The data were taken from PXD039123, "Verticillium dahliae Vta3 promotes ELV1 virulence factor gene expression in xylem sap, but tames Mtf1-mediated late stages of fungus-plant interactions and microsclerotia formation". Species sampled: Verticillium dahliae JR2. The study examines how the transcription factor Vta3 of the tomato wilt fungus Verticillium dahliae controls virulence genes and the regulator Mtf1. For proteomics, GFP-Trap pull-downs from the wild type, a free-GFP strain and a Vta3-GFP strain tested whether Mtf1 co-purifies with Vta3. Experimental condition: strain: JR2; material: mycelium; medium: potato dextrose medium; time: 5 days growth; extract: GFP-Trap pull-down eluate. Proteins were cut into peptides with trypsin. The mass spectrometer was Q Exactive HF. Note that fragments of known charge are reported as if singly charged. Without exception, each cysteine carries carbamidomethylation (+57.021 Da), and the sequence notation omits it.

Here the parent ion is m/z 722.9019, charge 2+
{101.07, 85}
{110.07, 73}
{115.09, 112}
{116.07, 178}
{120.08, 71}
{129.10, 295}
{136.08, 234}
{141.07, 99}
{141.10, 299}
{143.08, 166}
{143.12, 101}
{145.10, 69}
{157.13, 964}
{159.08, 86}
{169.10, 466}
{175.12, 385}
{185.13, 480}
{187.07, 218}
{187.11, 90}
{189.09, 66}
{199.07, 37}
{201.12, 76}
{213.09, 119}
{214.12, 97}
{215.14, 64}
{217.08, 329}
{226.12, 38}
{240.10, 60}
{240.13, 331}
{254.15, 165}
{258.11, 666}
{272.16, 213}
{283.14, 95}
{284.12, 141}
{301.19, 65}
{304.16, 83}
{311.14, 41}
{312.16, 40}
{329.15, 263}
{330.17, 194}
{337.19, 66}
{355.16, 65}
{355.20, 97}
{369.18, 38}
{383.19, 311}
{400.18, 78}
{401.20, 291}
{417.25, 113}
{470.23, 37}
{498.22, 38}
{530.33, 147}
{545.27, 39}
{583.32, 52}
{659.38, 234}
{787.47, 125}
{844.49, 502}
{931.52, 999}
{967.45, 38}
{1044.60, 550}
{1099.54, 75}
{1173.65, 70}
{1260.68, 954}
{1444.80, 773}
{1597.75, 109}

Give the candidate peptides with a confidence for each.
AISELSGKEILER (99%)

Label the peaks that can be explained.
y1 = 175.12, y2 = 304.16, y3 = 417.25, y4 = 530.33, y5 = 659.38, y6 = 787.47, y7 = 844.49, y8 = 931.52, y9 = 1044.60, y10 = 1173.65, y11 = 1260.68, b2 = 185.13, b3 = 272.16, b4 = 401.20, b3-H2O = 254.15, b4-H2O = 383.19, b6-H2O = 583.32, a2 = 157.13, parent = 1444.80, int(SE-CO) = 189.09, int(SE-H2O) = 199.07, int(IS) = 201.12, int(SE) = 217.08, int(ISE-H2O) = 312.16, int(ISE) = 330.17